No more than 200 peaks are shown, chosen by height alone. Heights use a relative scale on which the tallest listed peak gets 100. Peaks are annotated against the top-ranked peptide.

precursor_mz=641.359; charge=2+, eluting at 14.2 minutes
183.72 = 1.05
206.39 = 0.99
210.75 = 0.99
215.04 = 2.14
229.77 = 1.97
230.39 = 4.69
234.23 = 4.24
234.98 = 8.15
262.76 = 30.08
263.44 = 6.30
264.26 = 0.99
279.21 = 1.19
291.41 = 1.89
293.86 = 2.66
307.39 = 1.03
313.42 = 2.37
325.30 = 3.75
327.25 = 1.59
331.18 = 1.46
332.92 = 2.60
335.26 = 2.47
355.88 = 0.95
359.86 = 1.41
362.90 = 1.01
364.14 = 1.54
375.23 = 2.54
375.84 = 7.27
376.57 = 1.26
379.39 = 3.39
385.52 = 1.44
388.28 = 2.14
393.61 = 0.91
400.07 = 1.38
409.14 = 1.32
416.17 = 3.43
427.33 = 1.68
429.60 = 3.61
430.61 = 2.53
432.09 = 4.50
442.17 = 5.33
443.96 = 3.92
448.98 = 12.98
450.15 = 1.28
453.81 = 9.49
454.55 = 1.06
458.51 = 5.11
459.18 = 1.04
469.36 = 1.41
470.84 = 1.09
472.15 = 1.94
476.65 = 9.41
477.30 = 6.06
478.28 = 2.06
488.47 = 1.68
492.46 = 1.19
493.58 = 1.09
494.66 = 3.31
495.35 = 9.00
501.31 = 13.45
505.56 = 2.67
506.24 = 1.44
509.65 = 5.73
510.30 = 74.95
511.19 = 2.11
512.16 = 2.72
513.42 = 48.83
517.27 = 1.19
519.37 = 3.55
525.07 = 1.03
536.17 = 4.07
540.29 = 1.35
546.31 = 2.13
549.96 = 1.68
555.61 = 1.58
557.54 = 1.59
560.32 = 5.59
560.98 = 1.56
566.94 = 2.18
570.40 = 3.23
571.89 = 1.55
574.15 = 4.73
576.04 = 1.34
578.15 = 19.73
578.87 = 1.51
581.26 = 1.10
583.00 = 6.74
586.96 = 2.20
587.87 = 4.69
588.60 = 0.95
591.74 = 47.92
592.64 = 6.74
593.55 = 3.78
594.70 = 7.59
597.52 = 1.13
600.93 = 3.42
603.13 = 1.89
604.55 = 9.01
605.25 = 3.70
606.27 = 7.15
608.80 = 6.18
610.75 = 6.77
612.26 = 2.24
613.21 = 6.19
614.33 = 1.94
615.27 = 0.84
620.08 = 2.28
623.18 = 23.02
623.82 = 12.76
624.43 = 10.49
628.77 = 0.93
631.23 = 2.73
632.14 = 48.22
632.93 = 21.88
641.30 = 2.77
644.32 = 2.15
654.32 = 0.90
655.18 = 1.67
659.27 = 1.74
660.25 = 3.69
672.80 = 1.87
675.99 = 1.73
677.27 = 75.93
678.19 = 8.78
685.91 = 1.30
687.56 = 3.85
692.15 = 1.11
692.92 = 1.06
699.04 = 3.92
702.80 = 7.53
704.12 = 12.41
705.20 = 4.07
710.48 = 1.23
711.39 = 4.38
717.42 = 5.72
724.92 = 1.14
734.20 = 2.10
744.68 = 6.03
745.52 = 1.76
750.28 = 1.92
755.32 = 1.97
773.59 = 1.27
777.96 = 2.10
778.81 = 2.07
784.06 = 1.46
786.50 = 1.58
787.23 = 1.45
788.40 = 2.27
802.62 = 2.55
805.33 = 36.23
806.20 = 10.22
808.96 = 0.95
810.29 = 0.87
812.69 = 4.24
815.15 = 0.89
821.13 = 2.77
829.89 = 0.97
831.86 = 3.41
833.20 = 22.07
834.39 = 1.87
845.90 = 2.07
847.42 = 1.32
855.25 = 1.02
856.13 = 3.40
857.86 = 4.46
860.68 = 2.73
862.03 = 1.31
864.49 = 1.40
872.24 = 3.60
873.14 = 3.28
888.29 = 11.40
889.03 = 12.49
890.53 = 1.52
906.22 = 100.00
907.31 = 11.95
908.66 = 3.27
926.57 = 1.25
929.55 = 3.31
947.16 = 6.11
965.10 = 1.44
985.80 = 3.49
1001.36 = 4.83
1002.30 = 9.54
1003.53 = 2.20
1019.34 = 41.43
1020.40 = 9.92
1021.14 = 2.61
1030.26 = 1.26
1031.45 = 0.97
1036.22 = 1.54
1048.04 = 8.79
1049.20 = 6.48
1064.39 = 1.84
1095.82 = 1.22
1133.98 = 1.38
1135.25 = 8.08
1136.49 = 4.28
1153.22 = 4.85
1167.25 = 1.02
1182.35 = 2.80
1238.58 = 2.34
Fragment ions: 448.98 -> y4 | 578.15 -> y5 +E | 677.27 -> y6 +V | 805.33 -> y7 +K | 906.22 -> y8 +T | 453.81 -> y8²⁺ | 1019.34 -> y9 +I | 510.30 -> y9²⁺ | 1182.35 -> y10 +Y | 591.74 -> y10²⁺ | 262.76 -> b2 +VY | 375.84 -> b3 +I | 605.25 -> b5 +TK | 704.12 -> b6 +V | 833.20 -> b7 +E | 947.16 -> b8 +N | 1135.25 -> b10 +TS | 888.29 -> y8-H2O | 1001.36 -> y9-H2O | 1002.30 -> y9-NH3 | 501.31 -> y9-H2O²⁺ | 234.98 -> a2 | 632.14 -> precursor-H2O²⁺ | 450.15 -> y4 13C | 678.19 -> y6 13C | 705.20 -> b6 13C | 806.20 -> y7 13C | 834.39 -> b7 13C | 907.31 -> y8 13C | 1020.40 -> y9 13C
Top hit: VYITKVENTSK - almost certain, 99%
Chemical formula: C57H96N14O19
Calculated mass: 1280.6976 Da
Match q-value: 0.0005
Precursor neutral mass: 1280.703 Da
Order not fixed by the main ion series: T9-S10

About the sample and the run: The sample was obtained from Trichococcus patagoniensis. Digestion was done with trypsin. Data were collected with CID fragmentation on LTQ Orbitrap. Fragment masses are of low resolution, good to about 0.5 m/z.